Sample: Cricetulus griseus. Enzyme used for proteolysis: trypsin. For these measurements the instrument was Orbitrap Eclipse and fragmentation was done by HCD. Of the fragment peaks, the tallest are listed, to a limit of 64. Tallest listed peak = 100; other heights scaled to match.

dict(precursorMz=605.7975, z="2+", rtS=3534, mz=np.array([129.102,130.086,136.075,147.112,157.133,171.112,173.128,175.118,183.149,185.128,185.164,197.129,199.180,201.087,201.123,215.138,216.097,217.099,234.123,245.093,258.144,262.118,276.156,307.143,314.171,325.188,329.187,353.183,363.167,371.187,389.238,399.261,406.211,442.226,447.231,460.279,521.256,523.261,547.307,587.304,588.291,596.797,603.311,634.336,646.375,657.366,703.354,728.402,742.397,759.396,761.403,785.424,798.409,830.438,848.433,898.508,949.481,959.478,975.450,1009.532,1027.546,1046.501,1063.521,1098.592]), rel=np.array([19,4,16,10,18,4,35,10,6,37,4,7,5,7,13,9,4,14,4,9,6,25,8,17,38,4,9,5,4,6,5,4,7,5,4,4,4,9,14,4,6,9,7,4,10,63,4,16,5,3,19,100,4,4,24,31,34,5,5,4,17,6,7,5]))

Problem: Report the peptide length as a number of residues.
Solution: 11 residues long.

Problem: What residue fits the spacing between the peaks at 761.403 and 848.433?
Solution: Gap of 87.030 observed, consistent with residue mass 87.032 for serine (S).

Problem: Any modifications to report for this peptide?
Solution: The answer is no.

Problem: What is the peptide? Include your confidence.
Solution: FNTSDVSAIEK
Conf.: almost certain, 99%

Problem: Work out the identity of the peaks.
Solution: {"147.112": "y1", "276.156": "y2", "389.238": "y3", "460.279": "y4", "547.307": "y5", "646.375": "y6", "761.403": "y7", "848.433": "y8", "949.481": "y9", "1063.521": "y10", "262.118": "b2", "363.167": "b3", "129.102": "y1-H2O", "130.086": "y1-NH3", "258.144": "y2-H2O", "1046.501": "y10-NH3", "523.261": "y10-H2O++", "245.093": "b2-NH3", "234.123": "a2", "596.797": "precursor-H2O++"}
Another precursor seems to contribute: LAEIGAPIQGSR/2 at m/z 606.34, with y1 175.118, b2 185.128, b3 314.171, y4 447.231, y6 657.366, y7 728.402, y8 785.424, y9 898.508, y10 1027.546, y11 1098.592